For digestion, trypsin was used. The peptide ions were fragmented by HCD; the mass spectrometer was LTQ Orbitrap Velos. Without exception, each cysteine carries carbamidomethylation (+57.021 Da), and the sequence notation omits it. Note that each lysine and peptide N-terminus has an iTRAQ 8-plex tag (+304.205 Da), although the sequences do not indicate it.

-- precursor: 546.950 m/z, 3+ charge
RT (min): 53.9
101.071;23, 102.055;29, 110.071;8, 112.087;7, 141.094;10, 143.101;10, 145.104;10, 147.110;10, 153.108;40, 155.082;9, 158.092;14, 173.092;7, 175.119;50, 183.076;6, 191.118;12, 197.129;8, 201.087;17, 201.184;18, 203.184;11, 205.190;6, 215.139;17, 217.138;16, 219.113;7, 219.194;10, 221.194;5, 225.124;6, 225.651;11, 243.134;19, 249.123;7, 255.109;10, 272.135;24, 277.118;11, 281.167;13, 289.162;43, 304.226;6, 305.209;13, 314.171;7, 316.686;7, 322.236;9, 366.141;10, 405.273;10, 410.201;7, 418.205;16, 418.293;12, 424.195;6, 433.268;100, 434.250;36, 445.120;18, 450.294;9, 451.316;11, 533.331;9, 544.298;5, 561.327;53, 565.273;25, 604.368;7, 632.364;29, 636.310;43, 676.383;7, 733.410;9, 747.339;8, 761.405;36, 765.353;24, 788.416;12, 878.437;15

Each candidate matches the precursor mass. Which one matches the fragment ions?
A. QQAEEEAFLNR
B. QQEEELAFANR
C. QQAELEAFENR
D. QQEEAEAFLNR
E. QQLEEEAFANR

C

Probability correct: 99%
Explained peaks: 433.268 -> b1 | 561.327 -> b2 | 175.119 -> y1 | 636.310 -> y5 | 289.162 -> y2 | 761.405 -> b4 | 632.364 -> b3 | 102.055 -> Imm-E | 565.273 -> y4 | 272.135 -> y2-NH3 | 765.353 -> y6 | 101.071 -> Imm-Q | 243.134 -> internal EL | 201.087 -> internal AE | 215.139 -> internal EL-CO | 418.205 -> y3 | 878.437 -> y7 | 158.092 -> y1-NH3 | 305.209 -> intact tag | 191.118 -> internal AF-CO | 277.118 -> internal FE | 405.273 -> a1 | 733.410 -> a4 | 533.331 -> a2 | 747.339 -> y6-H2O | 249.123 -> internal FE-CO | 604.368 -> a3 | 219.113 -> internal AF | 112.087 -> Imm-R-NH3 | 314.171 -> internal AEL | 173.092 -> internal AE-CO | 183.076 -> internal AE-H2O | 225.124 -> internal EL-H2O | 544.298 -> b2-NH3